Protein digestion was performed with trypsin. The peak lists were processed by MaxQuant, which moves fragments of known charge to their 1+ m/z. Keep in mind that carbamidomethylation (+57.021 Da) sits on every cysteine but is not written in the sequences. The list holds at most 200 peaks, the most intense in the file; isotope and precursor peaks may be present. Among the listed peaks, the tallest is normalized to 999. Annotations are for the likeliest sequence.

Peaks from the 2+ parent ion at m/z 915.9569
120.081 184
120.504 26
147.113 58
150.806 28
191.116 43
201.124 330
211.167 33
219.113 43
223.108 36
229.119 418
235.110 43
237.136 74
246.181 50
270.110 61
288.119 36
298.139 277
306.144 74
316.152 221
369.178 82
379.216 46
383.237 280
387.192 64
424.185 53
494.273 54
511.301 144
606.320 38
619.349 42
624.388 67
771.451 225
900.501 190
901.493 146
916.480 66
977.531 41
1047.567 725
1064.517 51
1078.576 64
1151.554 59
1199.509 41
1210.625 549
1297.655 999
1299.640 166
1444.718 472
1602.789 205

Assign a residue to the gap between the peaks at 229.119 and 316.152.
The match is serine (S): gap 87.033, residue mass 87.032.

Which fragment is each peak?
147.113 is y1, 246.181 is y2, 383.237 is y3, 511.301 is y4, 624.388 is y5, 771.451 is y6, 900.501 is y7, 1047.567 is y8, 1210.625 is y9, 1297.655 is y10, 1444.718 is y11, 1602.789 is y13, 229.119 is b2, 316.152 is b3, 387.192 is b4, 494.273 is y4-NH3, 298.139 is b3-H2O, 369.178 is b4-H2O, 201.124 is a2, 191.116 is int AF-CO, 219.113 is int AF, 235.110 is int FS, 237.136 is int HV, 270.110 is int ESA-H2O, 288.119 is int ESA, 306.144 is int SAF, 424.185 is int FEF, 120.081 is imm. F

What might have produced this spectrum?
VESAFSYFEFLQHVK
Est. probability: 99%

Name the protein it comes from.
Protein transport protein Sec24A-like (LOC113495237, A0A7E5VMV8, Trichoplusia ni), residues 1212 to 1226; number of other genes with the same peptide: 1.